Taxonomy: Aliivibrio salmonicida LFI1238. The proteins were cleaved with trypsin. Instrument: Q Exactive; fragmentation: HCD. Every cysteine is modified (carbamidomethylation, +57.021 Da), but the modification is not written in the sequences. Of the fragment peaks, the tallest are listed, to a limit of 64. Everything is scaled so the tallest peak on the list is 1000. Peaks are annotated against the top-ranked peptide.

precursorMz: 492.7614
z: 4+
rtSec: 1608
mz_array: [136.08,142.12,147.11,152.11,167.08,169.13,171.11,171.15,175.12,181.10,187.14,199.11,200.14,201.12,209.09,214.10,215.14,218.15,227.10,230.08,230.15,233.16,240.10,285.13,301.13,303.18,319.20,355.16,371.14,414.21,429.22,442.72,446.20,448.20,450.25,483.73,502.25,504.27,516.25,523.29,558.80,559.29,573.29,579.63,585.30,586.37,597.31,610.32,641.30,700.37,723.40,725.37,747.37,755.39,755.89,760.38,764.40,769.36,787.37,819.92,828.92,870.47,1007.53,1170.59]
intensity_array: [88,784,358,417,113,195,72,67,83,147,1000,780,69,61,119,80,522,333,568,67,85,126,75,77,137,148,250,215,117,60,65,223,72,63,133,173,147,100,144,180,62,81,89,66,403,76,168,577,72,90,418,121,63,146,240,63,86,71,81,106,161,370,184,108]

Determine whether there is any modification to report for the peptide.
None.

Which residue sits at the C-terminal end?
Lysine, written K.

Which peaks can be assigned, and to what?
{"a2": 187.14, "internal TP": 199.11, "y6": 610.32, "internal PE": 227.10, "b2": 215.14, "y7": 723.40, "y15^3": 585.30, "y8": 870.47, "y1": 147.11, "y2": 218.15, "y3": 319.20, "y13-17^2": 755.89, "internal PEQ": 355.16, "y9": 1007.53, "y5": 523.29, "y14^2": 828.92, "internal TP-18": 181.10, "y13-18^2": 755.39, "internal YH": 301.13, "internal PE-18": 209.09, "y10": 1170.59, "y14-18^2": 819.92, "y9^2": 504.27, "y12^2": 700.37, "Y immonium": 136.08, "y13^2": 764.40, "internal TK": 230.15, "internal HF": 285.13, "internal TP-28": 171.11, "y2-18": 200.14, "internal KYH": 429.22, "internal YHF": 448.20, "y2-17": 201.12}

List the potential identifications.
- LTPEQTKYHFLSGFTAK	0.99

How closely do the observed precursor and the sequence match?
The expected m/z is 492.7611, making the error +0.6 ppm.

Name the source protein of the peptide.
Phosphoenolpyruvate carboxykinase (ATP) (pckA, B6EGP7), residues 374 to 390.

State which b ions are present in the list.
b2.